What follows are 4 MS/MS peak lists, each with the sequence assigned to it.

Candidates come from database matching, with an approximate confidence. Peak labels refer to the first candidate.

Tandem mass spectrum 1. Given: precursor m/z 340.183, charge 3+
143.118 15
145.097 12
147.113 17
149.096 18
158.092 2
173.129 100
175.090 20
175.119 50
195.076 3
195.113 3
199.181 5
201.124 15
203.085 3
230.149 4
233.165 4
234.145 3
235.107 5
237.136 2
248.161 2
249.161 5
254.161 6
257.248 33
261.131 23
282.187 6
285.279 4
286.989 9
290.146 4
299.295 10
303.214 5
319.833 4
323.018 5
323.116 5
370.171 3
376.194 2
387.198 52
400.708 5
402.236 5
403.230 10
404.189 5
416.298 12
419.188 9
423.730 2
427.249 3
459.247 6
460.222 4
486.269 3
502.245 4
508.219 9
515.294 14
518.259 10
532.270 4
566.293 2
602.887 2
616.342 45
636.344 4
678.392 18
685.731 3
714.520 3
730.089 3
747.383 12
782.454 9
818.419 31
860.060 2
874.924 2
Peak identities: 175.119 -> y1, 290.146 -> y2, 387.198 -> y3, 515.294 -> y4, 616.342 -> y5, 747.383 -> y6, 818.419 -> y7, 201.124 -> b2, 158.092 -> y1-NH3, 370.171 -> y3-NH3, 400.708 -> y7-H2O^2, 173.129 -> a2, 175.090 -> internal-AM-CO, 203.085 -> internal-AM, 230.149 -> internal-TK
Sequences that fit:
1) SLAMTKPDR, almost certain, 99%
Calculated mass: 1017.5277 Da
Explained intensity: 52%
Backbone bonds with an ion: 7 of 8

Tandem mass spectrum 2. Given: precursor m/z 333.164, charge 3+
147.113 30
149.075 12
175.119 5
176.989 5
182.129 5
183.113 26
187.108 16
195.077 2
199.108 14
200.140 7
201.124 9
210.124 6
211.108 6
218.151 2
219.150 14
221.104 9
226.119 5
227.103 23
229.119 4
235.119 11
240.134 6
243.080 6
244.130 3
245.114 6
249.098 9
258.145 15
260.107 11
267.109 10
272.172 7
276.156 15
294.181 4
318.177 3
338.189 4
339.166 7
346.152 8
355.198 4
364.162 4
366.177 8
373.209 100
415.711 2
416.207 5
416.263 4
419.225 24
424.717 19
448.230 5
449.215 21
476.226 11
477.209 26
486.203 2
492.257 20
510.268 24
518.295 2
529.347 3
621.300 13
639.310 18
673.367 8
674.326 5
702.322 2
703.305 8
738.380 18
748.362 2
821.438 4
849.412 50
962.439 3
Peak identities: 147.113 -> y1, 276.156 -> y2, 373.209 -> y3, 187.108 -> y3^2, 510.268 -> y4, 639.310 -> y5, 738.380 -> y6, 260.107 -> b2, 258.145 -> y2-H2O, 355.198 -> y3-H2O, 492.257 -> y4-H2O, 621.300 -> y5-H2O, 849.412 -> y7-NH3, 424.717 -> y7-H2O^2, 243.080 -> b2-NH3, 199.108 -> internal-PE-CO, 201.124 -> internal-VE-CO, 211.108 -> internal-VE-H2O, 227.103 -> internal-PE, 229.119 -> internal-VE, 235.119 -> internal-HP, 249.098 -> internal-EH-H2O, 267.109 -> internal-EH, 346.152 -> internal-EHP-H2O, 364.162 -> internal-EHP, 366.177 -> internal-VEH
Sequences that fit:
1) MQVEHPEK, almost certain, 99%
Calculated mass: 996.4699 Da
Explained intensity: 63%
Backbone bonds with an ion: 6 of 7

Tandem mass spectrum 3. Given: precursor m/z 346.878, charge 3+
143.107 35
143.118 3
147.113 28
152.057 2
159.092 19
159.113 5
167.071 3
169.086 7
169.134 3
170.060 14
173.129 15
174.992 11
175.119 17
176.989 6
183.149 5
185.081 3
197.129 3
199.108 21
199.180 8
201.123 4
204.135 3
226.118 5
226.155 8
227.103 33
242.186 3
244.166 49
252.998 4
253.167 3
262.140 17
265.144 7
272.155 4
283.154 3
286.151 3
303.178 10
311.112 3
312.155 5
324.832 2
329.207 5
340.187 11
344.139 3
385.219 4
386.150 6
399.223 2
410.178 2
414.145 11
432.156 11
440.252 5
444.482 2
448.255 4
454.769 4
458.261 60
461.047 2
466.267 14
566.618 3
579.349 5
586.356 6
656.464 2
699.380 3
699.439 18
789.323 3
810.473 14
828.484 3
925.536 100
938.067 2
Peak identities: 147.113 -> y1, 262.140 -> y2, 458.261 -> y4, 586.356 -> y5, 699.439 -> y6, 828.484 -> y7, 925.536 -> y8, 340.187 -> b3, 440.252 -> y4-H2O, 810.473 -> y7-H2O, 183.149 -> a2, 312.155 -> internal-PVD
Sequences that fit:
1) LPELKPVDK, almost certain, 99%
Calculated mass: 1037.6121 Da
Explained intensity: 40%
Backbone bonds with an ion: 7 of 8

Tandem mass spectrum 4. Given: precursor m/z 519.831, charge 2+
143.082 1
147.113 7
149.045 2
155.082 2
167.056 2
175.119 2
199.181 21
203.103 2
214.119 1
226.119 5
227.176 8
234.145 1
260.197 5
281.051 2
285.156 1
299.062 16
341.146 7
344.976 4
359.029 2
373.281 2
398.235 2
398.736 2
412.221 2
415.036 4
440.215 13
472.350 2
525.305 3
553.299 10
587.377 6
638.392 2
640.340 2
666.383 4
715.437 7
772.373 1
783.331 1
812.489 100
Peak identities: 147.113 -> y1, 260.197 -> y2, 373.281 -> y3, 472.350 -> y4, 587.377 -> y5, 715.437 -> y6, 812.489 -> y7, 227.176 -> b2, 666.383 -> b6, 398.235 -> y7-NH3^2, 199.181 -> a2, 638.392 -> a6, 226.119 -> internal-PQ, 341.146 -> internal-PQD, 440.215 -> internal-PQDV, 553.299 -> internal-PQDVI
Sequences that fit:
1) ILPQDVILK, almost certain, 99%
Calculated mass: 1037.6485 Da
Explained intensity: 79%
Backbone bonds with an ion: 7 of 8

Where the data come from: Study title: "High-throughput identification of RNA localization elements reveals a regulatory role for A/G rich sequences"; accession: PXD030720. The analysed material came from Mus musculus. The study identifies RNA sequence elements in mouse 3′ UTRs that direct transcripts to neurites, using a massively parallel reporter assay in neuronal cell lines. Proteins binding the identified localization elements were found by pull-down with desthiobiotinylated RNA probes from lysates of differentiated CAD or N2a cells, followed by LC-MS/MS. Proteins were subjected to digestion with trypsin. The experiment used Q Exactive HF as its mass spectrometer. The software merged each recognised isotope cluster into one peak at charge 1.